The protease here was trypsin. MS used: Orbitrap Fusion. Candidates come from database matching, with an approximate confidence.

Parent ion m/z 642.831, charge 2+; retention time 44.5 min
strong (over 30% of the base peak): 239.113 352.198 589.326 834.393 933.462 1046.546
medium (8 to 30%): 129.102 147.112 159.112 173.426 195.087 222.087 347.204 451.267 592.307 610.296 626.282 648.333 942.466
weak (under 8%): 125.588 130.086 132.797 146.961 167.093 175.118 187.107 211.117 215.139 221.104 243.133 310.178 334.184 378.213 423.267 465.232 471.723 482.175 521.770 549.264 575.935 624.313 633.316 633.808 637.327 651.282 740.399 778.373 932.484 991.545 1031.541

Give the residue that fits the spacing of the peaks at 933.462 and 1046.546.
Gap of 113.084 observed, consistent with residue mass 113.084 for leucine or isoleucine (L/I).

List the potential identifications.
THIVGEVSDTAR 99%

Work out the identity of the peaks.
159.112 [internal VS-CO], 175.118 [y1], 187.107 [internal VS], 211.117 [a2], 221.104 [b2-H2O], 239.113 [b2], 334.184 [b3-H2O], 347.204 [y3], 352.198 [b3], 451.267 [b4], 549.264 [y5], 592.307 [y11²⁺], 637.327 [b6], 648.333 [y6], 834.393 [y8], 933.462 [y9], 1046.546 [y10]

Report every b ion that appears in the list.
b2, b3, b4 and b6.

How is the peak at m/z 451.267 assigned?
The identity of the m/z 451.267 peak is b4: the first 4 residues (THIV), charge 1+.